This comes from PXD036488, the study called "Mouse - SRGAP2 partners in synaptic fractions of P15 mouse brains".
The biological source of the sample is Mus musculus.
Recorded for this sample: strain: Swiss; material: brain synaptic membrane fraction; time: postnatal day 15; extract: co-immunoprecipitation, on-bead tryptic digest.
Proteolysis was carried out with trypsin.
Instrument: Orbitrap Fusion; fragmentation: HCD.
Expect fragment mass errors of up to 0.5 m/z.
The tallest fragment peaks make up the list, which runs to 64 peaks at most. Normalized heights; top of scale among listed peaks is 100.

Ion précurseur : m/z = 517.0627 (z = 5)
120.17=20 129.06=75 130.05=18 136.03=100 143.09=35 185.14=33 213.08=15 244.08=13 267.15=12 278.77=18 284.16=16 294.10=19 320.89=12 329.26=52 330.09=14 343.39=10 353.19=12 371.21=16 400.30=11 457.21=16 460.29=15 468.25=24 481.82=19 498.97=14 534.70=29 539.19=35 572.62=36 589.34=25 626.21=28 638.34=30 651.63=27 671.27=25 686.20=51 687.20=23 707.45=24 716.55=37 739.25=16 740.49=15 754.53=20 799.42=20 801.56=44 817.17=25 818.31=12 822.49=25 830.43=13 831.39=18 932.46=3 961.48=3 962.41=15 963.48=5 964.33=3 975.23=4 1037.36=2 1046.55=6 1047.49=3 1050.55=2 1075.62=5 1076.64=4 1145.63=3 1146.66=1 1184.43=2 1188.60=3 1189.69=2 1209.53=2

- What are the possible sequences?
  1) GAHSGEFMYGLENLLYKDVKPGR (near certain, 99%)

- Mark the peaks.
  y3 (329.26); y4 (457.21); y5++ (278.77); y6 (671.27); y7 (799.42); y8 (962.41); y9 (1075.62); y10 (1188.60); y11++ (651.63); y12++ (716.55); y14++ (801.56); y14+++ (534.70); b2 (129.06); b4 (353.19); b6 (539.19); b7 (686.20); b8 (817.17); b10 (1037.36); y12-H2O++ (707.45); y7++ or b8-H2O++ (400.30); y8++ or b9-H2O++ (481.82); Imm-F (120.17); Imm-Y (136.03); b7 iso1 (687.20); b8 iso1 (818.31); y8 iso1 (963.48); y10 iso1 (1189.69)